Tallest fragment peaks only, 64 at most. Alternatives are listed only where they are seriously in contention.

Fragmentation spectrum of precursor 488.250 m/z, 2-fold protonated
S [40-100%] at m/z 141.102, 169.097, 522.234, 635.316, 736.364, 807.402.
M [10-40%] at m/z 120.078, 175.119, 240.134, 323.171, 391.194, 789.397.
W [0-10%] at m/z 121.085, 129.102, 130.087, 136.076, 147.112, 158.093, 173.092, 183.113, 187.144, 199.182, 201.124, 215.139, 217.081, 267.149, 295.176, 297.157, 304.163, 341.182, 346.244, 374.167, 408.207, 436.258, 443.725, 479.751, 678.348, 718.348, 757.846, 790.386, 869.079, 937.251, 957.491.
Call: (+26)-AAATLMSER
Probability correct: 85%
Other contenders: something unlisted, probability 15%
Modifications: an acetaldehyde adduct on the N-terminus; Matched intensity: 86%; Cleavages seen: 7 of 8; Residues the ladder does not order: A1-A2
Matched peaks: a2 (141.102) | y1-NH3 (158.093) | b2 (169.097) | internal AT (173.092) | y1 (175.119) | internal TL-CO (187.144) | internal TL (215.139) | internal SE (217.081) | b3 (240.134) | y2 (304.163) | b4-H2O (323.171) | b4 (341.182) | y3-NH3 (374.167) | y3 (391.194) | b5-H2O (436.258) | y4 (522.234) | y5 (635.316) | y6-H2O (718.348) | y6 (736.364) | y7-H2O (789.397) | y7 (807.402)

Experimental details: The digesting enzyme was trypsin. The data come from Q Exactive.